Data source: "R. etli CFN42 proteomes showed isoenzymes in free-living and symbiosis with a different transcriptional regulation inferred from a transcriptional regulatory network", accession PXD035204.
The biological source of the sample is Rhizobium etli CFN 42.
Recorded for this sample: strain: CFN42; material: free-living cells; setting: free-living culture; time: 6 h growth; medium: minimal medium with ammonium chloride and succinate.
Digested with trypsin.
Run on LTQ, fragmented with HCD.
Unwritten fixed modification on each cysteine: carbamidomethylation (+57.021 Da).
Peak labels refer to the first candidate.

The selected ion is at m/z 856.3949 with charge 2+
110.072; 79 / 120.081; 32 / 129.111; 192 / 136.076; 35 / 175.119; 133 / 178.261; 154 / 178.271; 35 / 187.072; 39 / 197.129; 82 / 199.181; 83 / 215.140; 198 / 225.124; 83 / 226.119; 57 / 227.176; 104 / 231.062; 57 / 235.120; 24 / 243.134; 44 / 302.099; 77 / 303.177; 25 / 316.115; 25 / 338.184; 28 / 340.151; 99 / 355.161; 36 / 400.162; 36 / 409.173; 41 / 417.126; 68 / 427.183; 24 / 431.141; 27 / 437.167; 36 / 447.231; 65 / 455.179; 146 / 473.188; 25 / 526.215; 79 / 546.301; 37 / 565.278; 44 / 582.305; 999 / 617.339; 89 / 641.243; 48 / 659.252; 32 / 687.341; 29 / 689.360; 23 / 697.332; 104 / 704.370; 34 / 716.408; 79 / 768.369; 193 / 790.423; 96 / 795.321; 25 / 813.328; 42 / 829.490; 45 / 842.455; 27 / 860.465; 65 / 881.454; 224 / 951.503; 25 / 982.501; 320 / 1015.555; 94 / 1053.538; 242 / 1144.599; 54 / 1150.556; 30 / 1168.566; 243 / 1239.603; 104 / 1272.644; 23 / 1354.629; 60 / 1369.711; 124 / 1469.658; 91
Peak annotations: 175.119 -> y1 +R | 338.184 -> y2 +Y | 582.305 -> y4 +PF | 697.332 -> y5 +D | 768.369 -> y6 +A | 881.454 -> y7 +L | 982.501 -> y8 +T | 1053.538 -> y9 +A | 1168.566 -> y10 +D | 1239.603 -> y11 +A | 1354.629 -> y12 +D | 1469.658 -> y13 +D | 243.134 -> b2 +EL | 473.188 -> b4 +DD | 659.252 -> b6 +AD | 565.278 -> y4-17 | 1150.556 -> y10-18 | 225.124 -> b2-18 | 340.151 -> b3-18 | 455.179 -> b4-18 | 526.215 -> b5-18 | 641.243 -> b6-18 | 813.328 -> b8-18 | 215.140 -> a2 | 187.072 -> int. DA | 231.062 -> int. DD | 302.099 -> int. DDA | 417.126 -> int. DDAD | 120.081 -> imm. F | 136.076 -> imm. Y
Ranking:
* ELDDADATLADPFYR: high, 99%
PTMs: none
Error: +0.9 ppm
Intensity explained: 66%
Bond coverage: 12 of 14
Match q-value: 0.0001
Order not fixed by the main ion series: E1-L2, P12-F13